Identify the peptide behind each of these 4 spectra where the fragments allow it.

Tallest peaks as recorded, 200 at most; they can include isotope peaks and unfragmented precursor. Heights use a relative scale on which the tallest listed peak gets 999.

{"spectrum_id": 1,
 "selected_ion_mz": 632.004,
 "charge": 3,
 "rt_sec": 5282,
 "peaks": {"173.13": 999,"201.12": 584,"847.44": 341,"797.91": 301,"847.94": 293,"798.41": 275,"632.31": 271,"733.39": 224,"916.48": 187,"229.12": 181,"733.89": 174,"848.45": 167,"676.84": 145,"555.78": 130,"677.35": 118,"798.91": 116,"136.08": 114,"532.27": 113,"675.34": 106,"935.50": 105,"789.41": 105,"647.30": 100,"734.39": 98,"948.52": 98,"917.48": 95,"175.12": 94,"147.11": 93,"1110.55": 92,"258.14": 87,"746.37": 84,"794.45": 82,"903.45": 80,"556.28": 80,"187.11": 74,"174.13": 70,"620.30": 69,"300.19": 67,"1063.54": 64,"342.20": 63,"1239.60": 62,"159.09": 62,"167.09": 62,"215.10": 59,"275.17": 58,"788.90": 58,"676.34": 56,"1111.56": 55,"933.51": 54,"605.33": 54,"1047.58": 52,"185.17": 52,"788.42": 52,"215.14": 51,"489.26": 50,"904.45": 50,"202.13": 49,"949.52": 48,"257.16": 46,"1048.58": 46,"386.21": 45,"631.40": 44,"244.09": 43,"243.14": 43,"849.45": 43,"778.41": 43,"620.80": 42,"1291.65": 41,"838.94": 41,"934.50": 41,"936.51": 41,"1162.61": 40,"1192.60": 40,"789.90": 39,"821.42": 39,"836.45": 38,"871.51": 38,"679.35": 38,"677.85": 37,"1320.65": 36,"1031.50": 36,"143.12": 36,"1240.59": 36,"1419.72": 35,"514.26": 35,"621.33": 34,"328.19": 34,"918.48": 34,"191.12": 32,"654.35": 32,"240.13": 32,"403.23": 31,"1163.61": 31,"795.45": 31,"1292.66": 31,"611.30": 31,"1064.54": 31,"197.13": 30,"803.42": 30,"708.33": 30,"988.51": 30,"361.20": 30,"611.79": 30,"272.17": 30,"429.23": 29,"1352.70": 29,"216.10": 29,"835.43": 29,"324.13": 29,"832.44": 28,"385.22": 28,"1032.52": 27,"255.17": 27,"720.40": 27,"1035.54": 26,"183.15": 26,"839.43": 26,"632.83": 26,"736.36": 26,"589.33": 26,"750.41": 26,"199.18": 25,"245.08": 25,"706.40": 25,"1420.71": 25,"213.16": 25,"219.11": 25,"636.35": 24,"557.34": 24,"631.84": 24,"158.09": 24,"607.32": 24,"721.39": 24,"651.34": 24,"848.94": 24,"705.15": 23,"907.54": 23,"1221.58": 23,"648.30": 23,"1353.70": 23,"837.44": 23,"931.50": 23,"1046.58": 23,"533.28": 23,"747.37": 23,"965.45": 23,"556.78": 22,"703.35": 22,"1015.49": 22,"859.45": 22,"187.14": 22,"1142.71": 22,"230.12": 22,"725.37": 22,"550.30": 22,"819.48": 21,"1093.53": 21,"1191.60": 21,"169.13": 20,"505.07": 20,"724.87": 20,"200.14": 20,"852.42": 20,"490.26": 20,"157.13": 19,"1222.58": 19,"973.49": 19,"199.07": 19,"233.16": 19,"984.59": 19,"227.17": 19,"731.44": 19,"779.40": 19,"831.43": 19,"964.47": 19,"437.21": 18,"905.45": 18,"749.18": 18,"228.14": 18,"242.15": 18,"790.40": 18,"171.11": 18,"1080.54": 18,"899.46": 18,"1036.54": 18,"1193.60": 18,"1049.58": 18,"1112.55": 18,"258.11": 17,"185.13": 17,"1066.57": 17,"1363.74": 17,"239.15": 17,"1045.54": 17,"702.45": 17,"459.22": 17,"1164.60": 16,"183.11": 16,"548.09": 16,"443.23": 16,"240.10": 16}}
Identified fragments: 143.12 is int. GL-CO | 147.11 is y1 | 171.11 is int. GL | 173.13 is a2 | 174.13 is a2 isotope | 183.11 is b2-H2O | 185.17 is int. LV-CO | 187.11 is int. VD-CO | 199.18 is int. II-CO | 201.12 is b2 | 202.13 is b2 isotope | 213.16 is int. LV | 215.10 is int. VD | 215.14 is int. EI-CO | 227.17 is int. II | 229.12 is int. VE | 230.12 is int. VE isotope | 240.10 is int. EQ-H2O | 243.14 is int. EI | 245.08 is int. DE | 257.16 is y2-H2O | 258.11 is int. EQ | 258.14 is y2-NH3 | 275.17 is y2 | 300.19 is b3 | 324.13 is int. EH(cam) | 328.19 is int. LVD | 342.20 is int. LVE | 385.22 is y3-H2O | 386.21 is y3-NH3 | 403.23 is y3 | 429.23 is b4 | 437.21 is int. IEH(cam) | 514.26 is y4-H2O | 532.27 is y4 | 533.28 is y4 isotope | 550.30 is int. IIEH(cam) | 555.78 is y9 2+ | 556.28 is y9 2+ isotope | 556.78 is y9 2+ 2nd isotope | 611.30 is y10-H2O 2+ | 611.79 is y10-H2O 2+ isotope | 620.30 is y10 2+ | 620.80 is y10 2+ isotope | 647.30 is y5 | 648.30 is y5 isotope | 676.84 is y11 2+ | 677.35 is y11 2+ isotope | 677.85 is y11 2+ 2nd isotope | 724.87 is y12-NH3 2+ | 725.37 is y12-NH3 2+ isotope | 733.39 is y12 2+ | 733.89 is y12 2+ isotope | 734.39 is y12 2+ 2nd isotope | 746.37 is y6 | 747.37 is y6 isotope | 788.90 is y13-H2O 2+ | 789.41 is y13-H2O 2+ isotope | 789.90 is y13-H2O 2+ 2nd isotope | 790.40 is y13-H2O 2+ 3rd isotope | 797.91 is y13 2+ | 798.41 is y13 2+ isotope | 798.91 is y13 2+ 2nd isotope | 838.94 is y14-NH3 2+ | 847.44 is y14 2+ | 847.94 is y14 2+ isotope | 848.45 is y14 2+ 2nd isotope | 848.94 is y14 2+ 3rd isotope | 859.45 is y7 | 899.46 is y8-NH3 | 916.48 is y8 | 917.48 is y8 isotope | 918.48 is y8 2nd isotope | 1035.54 is b9 | 1036.54 is b9 isotope | 1093.53 is y9-NH3 | 1110.55 is y9 | 1111.56 is y9 isotope | 1221.58 is y10-H2O | 1222.58 is y10-H2O isotope | 1239.60 is y10
ID: SLVEIIEH(cam)GLVDEQQK (confidence 90%)

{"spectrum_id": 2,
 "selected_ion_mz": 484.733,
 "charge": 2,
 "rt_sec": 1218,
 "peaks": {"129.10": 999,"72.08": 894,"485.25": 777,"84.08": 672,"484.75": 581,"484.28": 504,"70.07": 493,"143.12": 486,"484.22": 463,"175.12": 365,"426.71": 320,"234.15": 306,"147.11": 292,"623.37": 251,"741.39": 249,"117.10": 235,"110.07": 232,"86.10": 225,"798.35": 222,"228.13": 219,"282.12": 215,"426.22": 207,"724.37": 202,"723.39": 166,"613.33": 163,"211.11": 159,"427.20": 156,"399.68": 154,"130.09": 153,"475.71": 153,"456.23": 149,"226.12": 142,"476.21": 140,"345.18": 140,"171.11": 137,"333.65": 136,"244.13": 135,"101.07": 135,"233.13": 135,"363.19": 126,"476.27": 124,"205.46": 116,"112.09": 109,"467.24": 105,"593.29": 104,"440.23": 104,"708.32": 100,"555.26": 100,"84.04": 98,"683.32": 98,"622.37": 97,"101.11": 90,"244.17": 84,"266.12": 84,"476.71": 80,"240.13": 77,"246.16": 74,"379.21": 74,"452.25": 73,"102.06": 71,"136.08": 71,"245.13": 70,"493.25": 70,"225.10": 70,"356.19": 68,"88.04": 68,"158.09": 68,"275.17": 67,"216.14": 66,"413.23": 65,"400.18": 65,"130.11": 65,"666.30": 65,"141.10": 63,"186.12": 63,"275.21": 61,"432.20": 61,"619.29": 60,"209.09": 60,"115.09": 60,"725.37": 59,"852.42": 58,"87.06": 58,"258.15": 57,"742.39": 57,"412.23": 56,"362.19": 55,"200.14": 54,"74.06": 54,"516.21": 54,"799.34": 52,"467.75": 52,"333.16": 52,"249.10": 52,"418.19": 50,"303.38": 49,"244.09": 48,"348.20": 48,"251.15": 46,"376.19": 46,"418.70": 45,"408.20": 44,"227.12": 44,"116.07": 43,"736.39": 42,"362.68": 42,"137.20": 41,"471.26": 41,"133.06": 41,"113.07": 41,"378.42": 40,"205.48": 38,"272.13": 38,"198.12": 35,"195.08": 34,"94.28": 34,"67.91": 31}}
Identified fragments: 84.04 is Q-NH3 immonium | 86.10 is L/I immonium | 88.04 is D immonium | 101.07 is Q immonium | 110.07 is H immonium | 112.09 is R-NH3 immonium | 143.12 is a2 | 158.09 is y1-NH3 | 171.11 is b2 | 175.12 is y1 | 246.16 is y2 | 258.15 is a3 | 333.16 is y5-H2O 2+ | 333.65 is y5-NH3 2+ | 399.68 is y6 2+ | 400.18 is y6 2+ isotope | 440.23 is y3 | 555.26 is y4 | 666.30 is y5-NH3 | 683.32 is y5 | 798.35 is y6
ID: GLDQDH(cam)AR (confidence 75%)

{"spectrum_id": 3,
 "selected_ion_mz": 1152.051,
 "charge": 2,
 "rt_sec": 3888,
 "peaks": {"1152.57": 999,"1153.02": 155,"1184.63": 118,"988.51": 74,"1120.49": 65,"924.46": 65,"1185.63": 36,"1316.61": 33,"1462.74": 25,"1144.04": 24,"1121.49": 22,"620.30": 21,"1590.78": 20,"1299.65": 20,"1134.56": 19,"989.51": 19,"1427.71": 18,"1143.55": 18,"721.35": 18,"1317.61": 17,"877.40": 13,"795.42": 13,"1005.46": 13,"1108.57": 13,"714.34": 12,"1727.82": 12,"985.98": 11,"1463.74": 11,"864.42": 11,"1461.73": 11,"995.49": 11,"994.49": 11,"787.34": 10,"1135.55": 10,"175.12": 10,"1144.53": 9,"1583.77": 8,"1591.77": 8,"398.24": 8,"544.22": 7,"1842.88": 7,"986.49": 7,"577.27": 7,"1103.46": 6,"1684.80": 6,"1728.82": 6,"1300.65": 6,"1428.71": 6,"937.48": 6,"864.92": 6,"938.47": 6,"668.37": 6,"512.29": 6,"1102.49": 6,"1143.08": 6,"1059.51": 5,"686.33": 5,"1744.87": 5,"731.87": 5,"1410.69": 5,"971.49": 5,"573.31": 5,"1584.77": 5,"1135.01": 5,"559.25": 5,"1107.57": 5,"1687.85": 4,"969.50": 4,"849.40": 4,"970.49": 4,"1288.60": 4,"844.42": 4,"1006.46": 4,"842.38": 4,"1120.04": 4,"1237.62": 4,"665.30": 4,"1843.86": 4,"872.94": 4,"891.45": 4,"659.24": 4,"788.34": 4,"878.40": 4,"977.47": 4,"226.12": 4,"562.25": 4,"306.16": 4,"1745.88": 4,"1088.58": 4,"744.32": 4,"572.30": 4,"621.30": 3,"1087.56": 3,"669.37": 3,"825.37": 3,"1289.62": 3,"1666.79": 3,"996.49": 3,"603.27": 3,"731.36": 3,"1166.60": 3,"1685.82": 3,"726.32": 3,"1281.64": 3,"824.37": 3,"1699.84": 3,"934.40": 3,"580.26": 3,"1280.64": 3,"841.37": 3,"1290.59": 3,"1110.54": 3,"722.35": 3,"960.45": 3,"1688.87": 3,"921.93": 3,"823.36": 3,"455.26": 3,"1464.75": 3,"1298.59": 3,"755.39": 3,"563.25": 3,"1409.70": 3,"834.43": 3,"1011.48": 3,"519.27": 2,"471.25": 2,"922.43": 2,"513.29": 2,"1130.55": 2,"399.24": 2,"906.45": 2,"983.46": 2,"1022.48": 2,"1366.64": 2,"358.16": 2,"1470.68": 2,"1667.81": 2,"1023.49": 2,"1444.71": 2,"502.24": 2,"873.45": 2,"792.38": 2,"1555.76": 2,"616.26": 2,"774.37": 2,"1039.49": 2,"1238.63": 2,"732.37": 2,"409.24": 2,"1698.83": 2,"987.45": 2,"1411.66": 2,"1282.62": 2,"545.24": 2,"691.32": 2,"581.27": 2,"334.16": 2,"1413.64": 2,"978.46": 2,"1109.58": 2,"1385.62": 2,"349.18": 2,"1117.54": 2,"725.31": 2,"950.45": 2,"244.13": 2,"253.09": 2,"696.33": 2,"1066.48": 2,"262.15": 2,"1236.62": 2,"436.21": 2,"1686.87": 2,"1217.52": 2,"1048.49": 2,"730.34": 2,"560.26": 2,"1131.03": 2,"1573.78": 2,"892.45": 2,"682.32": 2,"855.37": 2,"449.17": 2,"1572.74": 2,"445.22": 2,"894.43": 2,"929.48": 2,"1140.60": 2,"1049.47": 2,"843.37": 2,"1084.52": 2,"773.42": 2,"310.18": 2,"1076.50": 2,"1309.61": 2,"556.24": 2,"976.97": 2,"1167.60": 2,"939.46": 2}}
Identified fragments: no ion series assigned
ID: unknown

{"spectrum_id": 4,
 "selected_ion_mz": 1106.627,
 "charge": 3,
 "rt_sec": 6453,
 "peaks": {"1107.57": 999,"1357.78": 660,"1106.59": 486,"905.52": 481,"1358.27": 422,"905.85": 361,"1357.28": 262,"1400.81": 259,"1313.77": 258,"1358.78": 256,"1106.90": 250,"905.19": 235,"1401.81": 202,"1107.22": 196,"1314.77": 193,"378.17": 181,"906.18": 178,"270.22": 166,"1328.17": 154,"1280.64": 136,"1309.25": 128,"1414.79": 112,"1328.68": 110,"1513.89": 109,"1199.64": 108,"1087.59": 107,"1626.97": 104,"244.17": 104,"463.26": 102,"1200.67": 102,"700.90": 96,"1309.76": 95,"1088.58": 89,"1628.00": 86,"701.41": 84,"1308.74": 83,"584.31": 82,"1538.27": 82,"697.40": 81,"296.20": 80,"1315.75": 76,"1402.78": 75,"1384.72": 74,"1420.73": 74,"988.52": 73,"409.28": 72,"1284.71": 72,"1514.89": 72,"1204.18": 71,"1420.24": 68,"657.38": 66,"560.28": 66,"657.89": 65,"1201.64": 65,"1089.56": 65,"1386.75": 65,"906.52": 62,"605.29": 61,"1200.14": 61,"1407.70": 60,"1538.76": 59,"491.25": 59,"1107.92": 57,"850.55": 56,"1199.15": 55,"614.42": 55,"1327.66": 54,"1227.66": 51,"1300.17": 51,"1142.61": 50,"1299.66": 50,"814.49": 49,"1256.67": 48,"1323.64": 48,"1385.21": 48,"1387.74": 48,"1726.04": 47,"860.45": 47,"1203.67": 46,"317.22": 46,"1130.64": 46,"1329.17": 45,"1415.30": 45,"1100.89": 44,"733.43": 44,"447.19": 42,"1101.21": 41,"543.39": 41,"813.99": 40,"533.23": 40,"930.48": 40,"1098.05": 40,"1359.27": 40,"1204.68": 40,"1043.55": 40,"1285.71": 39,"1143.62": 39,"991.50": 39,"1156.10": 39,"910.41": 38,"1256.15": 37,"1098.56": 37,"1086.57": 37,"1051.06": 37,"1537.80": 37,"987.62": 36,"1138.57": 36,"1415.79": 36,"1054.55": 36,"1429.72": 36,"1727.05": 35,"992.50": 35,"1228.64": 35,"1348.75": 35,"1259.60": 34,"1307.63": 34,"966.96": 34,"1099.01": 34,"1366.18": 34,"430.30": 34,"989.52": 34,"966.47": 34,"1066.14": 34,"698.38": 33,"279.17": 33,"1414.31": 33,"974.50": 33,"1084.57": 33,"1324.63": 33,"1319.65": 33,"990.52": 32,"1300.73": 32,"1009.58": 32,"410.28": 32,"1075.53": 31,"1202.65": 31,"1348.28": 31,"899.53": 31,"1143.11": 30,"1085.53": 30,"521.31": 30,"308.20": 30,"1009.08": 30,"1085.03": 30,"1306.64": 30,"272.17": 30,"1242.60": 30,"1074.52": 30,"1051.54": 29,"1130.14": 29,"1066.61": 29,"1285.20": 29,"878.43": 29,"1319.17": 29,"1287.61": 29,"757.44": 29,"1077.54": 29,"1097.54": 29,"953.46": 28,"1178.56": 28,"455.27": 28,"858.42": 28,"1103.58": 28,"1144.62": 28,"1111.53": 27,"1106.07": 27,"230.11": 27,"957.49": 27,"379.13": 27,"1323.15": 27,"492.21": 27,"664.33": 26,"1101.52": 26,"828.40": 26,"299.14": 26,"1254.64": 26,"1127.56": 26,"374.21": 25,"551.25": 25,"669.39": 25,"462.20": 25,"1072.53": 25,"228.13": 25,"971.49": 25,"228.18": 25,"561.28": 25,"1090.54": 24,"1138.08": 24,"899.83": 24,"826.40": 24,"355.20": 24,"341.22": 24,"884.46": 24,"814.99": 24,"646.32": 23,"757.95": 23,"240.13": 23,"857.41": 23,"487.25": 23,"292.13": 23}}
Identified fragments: 308.20 is int. PPL | 317.22 is y3 | 341.22 is int. QVL | 378.17 is b3 | 379.13 is int. C(triox)IN | 430.30 is y4 | 487.25 is int. PLFE | 491.25 is b4 | 492.21 is int. LC(triox)IN | 543.39 is y5 | 584.31 is int. PPLFE | 605.29 is b5 | 614.42 is y6 | 657.38 is y12 2+ | 657.89 is y12 2+ isotope | 700.90 is y13 2+ | 757.44 is y14 2+ | 813.99 is y15 2+ | 814.49 is y15 2+ isotope | 814.99 is y15 2+ 2nd isotope | 850.55 is y8 | 987.62 is y9 | 1009.08 is y18 2+ | 1009.58 is y18 2+ isotope | 1130.14 is y20 2+ | 1130.64 is y20 2+ isotope | 1203.67 is y21 2+ | 1204.18 is y21 2+ isotope | 1204.68 is y21 2+ 2nd isotope | 1308.74 is y23 2+ | 1309.25 is y23 2+ isotope | 1309.76 is y23 2+ 2nd isotope | 1313.77 is y12 | 1314.77 is y12 isotope | 1348.28 is y24-H2O 2+ | 1348.75 is y24-NH3 2+ | 1357.28 is y24 2+ | 1357.78 is y24 2+ isotope | 1358.27 is y24 2+ 2nd isotope | 1358.78 is y24 2+ 3rd isotope | 1400.81 is y13 | 1401.81 is y13 isotope | 1414.31 is y25 2+ | 1513.89 is y14 | 1514.89 is y14 isotope | 1537.80 is y27-NH3 2+ | 1626.97 is y15 | 1726.04 is y16 | 1727.05 is y16 isotope
ID: LLC(triox)INPPLFEIYQVLLSPTQHHVALIGIK (confidence 85%)

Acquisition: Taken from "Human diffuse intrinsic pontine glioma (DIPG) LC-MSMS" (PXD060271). This sample is of Homo sapiens origin. The proteins were cleaved with trypsin. Instrument: Q Exactive HF (fragmentation by HCD).